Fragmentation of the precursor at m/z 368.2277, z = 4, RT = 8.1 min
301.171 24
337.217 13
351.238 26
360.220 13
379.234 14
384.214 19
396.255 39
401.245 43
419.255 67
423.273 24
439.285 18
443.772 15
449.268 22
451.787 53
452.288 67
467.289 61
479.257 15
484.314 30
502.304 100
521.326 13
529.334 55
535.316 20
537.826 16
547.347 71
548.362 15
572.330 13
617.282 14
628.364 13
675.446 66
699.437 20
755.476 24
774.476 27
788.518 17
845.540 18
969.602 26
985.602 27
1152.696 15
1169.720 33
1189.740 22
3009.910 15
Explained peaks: 419.255 (y4+); 547.347 (y5+); 675.446 (y6+); 788.518 (y7+); 845.540 (y8+); 423.273 (y8++); 451.787 (y9++); 502.304 (y10++); 537.826 (y11++); 396.255 (b4+); 467.289 (b5+); 401.245 (y4-H2O+); 529.334 (y5-H2O+); 985.602 (y10-H2O+); 1169.720 (y12-H2O+); 379.234 (b4-NH3+)
Ranking:
  KGPLATGGIKKSGKK | 99%
Elemental formula: C65H120N20O18
Theoretical neutral mass: 1468.9089 Da
Precursor mass error: -18.5 ppm
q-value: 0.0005
Neutral mass: 1468.882 Da

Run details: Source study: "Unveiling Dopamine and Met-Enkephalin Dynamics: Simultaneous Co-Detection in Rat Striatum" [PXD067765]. Organism(s): Rattus norvegicus. Sample details: material: striatal slice releasate; extract: C18 microbead capture. Data were acquired on peptides that had not been treated with a protease. Acquisition instrument: timsTOF Pro 2.